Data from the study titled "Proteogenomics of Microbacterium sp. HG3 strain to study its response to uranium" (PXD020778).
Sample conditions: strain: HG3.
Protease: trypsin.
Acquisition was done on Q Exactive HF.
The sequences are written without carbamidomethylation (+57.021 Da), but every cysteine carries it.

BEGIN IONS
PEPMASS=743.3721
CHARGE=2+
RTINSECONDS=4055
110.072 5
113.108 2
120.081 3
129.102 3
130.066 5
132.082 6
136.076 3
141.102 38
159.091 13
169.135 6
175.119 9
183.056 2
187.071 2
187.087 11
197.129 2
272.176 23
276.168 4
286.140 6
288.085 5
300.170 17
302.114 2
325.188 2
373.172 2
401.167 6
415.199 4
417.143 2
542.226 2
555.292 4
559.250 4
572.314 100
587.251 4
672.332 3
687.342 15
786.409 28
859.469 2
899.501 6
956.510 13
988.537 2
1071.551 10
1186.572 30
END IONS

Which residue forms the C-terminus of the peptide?
The residue is arginine (R).

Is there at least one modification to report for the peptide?
No, nothing to report.

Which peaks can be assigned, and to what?
572.314 y5 | 1186.572 y11 | 786.409 y7 | 272.176 a2 | 300.170 b2 | 687.342 y6 | 956.510 y9 | 159.091 immonium W | 1071.551 y10 | 175.119 y1 | 286.140 int DGI | 401.167 int DDGI | 899.501 y8 | 288.085 int DDG | 276.168 y2 | 555.292 y5-NH3 | 415.199 b3 | 587.251 b5 | 559.250 a5 | 302.114 int WD | 417.143 int WDD

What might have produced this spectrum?
LWDDGIVDPAQTR
Match confidence: confident
Close rivals: none close

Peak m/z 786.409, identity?
At m/z 786.409: y7, corresponding to the last 7 residues (VDPAQTR), charge 1+.

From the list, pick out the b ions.
b2, b3 and b5.

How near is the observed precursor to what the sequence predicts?
Calculation gives m/z 743.3703, hence an error of +2.5 ppm.

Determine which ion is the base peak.
Ion y5 is the peak at m/z 572.314: the last 5 residues (PAQTR), charge 1+.